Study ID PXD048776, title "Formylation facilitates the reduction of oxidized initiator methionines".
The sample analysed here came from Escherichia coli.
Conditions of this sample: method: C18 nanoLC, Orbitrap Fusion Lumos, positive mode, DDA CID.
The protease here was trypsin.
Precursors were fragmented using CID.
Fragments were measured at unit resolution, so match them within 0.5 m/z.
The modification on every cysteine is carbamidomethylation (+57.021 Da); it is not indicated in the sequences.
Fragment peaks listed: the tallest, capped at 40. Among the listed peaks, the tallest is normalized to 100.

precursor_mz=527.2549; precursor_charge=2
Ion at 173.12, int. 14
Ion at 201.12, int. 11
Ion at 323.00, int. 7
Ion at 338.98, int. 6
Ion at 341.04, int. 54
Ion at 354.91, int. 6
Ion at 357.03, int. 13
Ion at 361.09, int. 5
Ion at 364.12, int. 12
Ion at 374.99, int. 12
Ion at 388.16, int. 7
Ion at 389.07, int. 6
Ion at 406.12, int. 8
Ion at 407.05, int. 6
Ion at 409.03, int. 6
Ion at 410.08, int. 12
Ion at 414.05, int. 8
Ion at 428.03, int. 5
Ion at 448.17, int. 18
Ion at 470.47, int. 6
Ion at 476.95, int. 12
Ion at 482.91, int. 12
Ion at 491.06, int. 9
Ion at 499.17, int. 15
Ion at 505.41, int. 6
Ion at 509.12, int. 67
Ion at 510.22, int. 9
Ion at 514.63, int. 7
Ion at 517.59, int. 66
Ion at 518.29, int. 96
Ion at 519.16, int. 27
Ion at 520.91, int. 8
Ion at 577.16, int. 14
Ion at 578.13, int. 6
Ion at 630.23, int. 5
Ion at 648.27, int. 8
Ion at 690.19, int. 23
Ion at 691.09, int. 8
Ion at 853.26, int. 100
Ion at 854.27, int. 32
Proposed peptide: TVM[Dioxidation]LESWR [high]
Modifications: dioxidation on M3; Error: -0.8 ppm; Share of listed intensity explained: 47%; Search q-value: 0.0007; Observed mass: 1052.495 Da
Matched peaks:
Ion at 173.12, int. 14 [a2]
Ion at 201.12, int. 11 [b2]
Ion at 323.00, int. 7 [n/a]
Ion at 338.98, int. 6 [n/a]
Ion at 341.04, int. 54 [n/a]
Ion at 354.91, int. 6 [n/a]
Ion at 357.03, int. 13 [n/a]
Ion at 361.09, int. 5 [y2]
Ion at 364.12, int. 12 [b3]
Ion at 374.99, int. 12 [n/a]
Ion at 388.16, int. 7 [n/a]
Ion at 389.07, int. 6 [n/a]
Ion at 406.12, int. 8 [n/a]
Ion at 407.05, int. 6 [n/a]
Ion at 409.03, int. 6 [n/a]
Ion at 410.08, int. 12 [n/a]
Ion at 414.05, int. 8 [n/a]
Ion at 428.03, int. 5 [n/a]
Ion at 448.17, int. 18 [y3]
Ion at 470.47, int. 6 [n/a]
Ion at 476.95, int. 12 [b4 or y7++]
Ion at 482.91, int. 12 [n/a]
Ion at 491.06, int. 9 [n/a]
Ion at 499.17, int. 15 [n/a]
Ion at 505.41, int. 6 [n/a]
Ion at 509.12, int. 67 [n/a]
Ion at 510.22, int. 9 [n/a]
Ion at 514.63, int. 7 [n/a]
Ion at 517.59, int. 66 [n/a]
Ion at 518.29, int. 96 [prec-H2O++]
Ion at 519.16, int. 27 [n/a]
Ion at 520.91, int. 8 [n/a]
Ion at 577.16, int. 14 [y4]
Ion at 578.13, int. 6 [y4 isotope]
Ion at 630.23, int. 5 [n/a]
Ion at 648.27, int. 8 [n/a]
Ion at 690.19, int. 23 [y5]
Ion at 691.09, int. 8 [y5 isotope]
Ion at 853.26, int. 100 [y6]
Ion at 854.27, int. 32 [y6 isotope]